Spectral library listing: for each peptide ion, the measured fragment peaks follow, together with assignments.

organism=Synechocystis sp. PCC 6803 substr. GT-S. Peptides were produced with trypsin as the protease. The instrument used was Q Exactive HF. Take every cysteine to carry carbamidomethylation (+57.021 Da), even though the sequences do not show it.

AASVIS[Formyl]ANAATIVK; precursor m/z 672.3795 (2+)
  115.087=9 (a2)
  142.122=11
  143.081=17 (b2)
  147.113=9 (y1)
  159.076=10
  159.113=16
  173.129=7
  175.119=14
  187.108=11
  187.144=45
  197.128=7
  201.123=9
  212.103=32 (b3-H2O)
  215.139=44
  228.098=8
  230.113=27 (b3)
  246.109=15
  254.150=16
  273.119=12
  283.176=20
  301.187=11 (a4)
  303.177=13
  311.171=44 (b4-H2O)
  329.181=20 (b4)
  341.181=12
  344.156=19
  412.219=16
  430.228=8
  431.236=11
  440.212=8
  457.240=12
  458.228=8
  460.311=9 (y4)
  518.268=44
  580.273=8
  598.284=11
  616.316=10
  617.335=74
  644.831=10
  663.383=8
  663.872=8 (prec-NH3++)
  664.370=10 (prec-NH3++ isotope)
  664.771=8
  695.357=10
  716.434=8 (y7)
  730.420=54
  746.861=8
  786.893=8
  787.459=10 (y8)
  795.896=10
  801.457=50
  831.417=23
  841.903=8
  884.478=7 (y9-H2O)
  888.488=100
  902.493=60 (y9)
  932.451=8
  959.525=28
  1015.577=61 (y10)
  1074.562=7
  1130.592=32
  1131.584=43
  1231.632=8
  1232.625=9
Conf.: 90%